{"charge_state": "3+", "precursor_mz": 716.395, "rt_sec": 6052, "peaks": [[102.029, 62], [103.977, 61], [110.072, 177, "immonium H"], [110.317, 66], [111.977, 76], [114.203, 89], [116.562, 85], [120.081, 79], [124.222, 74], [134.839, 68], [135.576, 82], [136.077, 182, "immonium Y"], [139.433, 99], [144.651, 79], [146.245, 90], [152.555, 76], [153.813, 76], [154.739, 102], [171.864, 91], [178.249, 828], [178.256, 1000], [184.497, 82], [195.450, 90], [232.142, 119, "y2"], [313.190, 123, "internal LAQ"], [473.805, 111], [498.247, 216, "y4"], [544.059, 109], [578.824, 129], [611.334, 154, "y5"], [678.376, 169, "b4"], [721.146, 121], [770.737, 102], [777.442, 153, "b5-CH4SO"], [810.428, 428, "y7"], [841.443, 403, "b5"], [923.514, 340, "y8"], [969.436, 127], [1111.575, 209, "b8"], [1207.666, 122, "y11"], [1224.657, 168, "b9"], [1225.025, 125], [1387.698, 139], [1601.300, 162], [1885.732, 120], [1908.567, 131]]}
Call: [TMT6plex]-LM[Oxidation]STYVNGLLAQIHEGR (0.99)
Modified residues: a TMT 6/10/11-plex tag on the N-terminus and oxidation on M2 | Chemical formula: C91[13C]4H156N25[15N]O28S | Calculated mass: 2146.1408 Da | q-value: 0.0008 | Protein's organism: Desulfitobacterium hafniense | Measured neutral mass: 2146.163 Da | Order not shown by the fragments: L1-T4, N7-G8, A11-Q12, H14-E15, G16-R17

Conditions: The sample analysed here came from Desulfitobacterium hafniense DCB-2. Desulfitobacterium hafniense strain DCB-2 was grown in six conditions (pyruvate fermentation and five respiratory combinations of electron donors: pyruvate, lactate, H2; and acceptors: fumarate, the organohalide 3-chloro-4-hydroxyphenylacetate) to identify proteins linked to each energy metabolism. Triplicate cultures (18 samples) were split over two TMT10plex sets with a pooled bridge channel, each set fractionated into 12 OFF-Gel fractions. Experimental condition: strain: DCB-2; material: cells; extract: OFF-Gel peptide fraction; fraction: 09. Digestion was done with trypsin. The instrument was Orbitrap Fusion Lumos, and the fragmentation method was HCD.